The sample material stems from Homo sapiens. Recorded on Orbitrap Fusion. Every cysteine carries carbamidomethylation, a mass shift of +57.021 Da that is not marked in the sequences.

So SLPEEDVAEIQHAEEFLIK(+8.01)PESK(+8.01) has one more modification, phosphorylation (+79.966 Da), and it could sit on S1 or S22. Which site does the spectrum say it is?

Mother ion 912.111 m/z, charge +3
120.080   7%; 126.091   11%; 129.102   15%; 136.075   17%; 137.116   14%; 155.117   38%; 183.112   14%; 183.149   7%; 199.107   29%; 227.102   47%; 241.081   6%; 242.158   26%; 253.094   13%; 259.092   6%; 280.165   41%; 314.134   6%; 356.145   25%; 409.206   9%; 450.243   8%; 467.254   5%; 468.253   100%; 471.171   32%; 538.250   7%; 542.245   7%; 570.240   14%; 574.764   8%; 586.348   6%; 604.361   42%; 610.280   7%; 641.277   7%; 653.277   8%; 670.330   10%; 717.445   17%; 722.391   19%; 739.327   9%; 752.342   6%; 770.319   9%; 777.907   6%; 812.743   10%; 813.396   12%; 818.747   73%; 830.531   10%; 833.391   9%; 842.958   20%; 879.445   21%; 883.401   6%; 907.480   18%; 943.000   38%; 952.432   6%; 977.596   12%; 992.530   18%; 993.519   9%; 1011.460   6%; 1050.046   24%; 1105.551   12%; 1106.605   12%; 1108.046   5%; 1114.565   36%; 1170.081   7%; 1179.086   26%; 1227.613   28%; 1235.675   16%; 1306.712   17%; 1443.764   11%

S(+79.97)LPEEDVAEIQHAEEFLIK(+8.01)PESK(+8.01), with S1 as the site. y4 at 468.253, y5 at 604.361 and y16 2+ at 943.000: consistent with S1, not with S22.

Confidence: 0.99
Peak labels: y4 = 468.253, y21 3+ = 818.747, int PE = 227.102, y5 = 604.361, b3-H3PO4 = 280.165, y16 2+ = 943.000, y19 2+ = 1114.565, int PEED = 471.171, int PE-CO = 199.107, y21 2+ = 1227.613, y20 2+ = 1179.086, y2 = 242.158, int PEE = 356.145, y18 2+ = 1050.046, prec-H3PO4 3+ = 879.445, y14 2+ = 842.958, y12 2+ = 722.391, y17 2+ = 992.530, y15 2+ = 907.480, y11 = 1306.712, y6 = 717.445, y10 = 1235.675, b2-H3PO4 = 183.112, int PEEDV = 570.240, y1-H2O = 137.116, a2 = 253.094, y19-H2O 2+ = 1105.551, y8 = 977.596, y12 = 1443.764, y7 = 830.531, b4-H3PO4 = 409.206, b6-H3PO4 = 653.277, y4-H2O = 450.243, y20-H2O 2+ = 1170.081, immonium F = 120.080, b5-H3PO4 = 538.250, int PEEDVA = 641.277, y5-H2O = 586.348, int EE = 259.092, b7-H3PO4 = 752.342, b9-H3PO4 = 952.432, y13-NH3 2+ = 777.907, int EE-H2O = 241.081, int PES = 314.134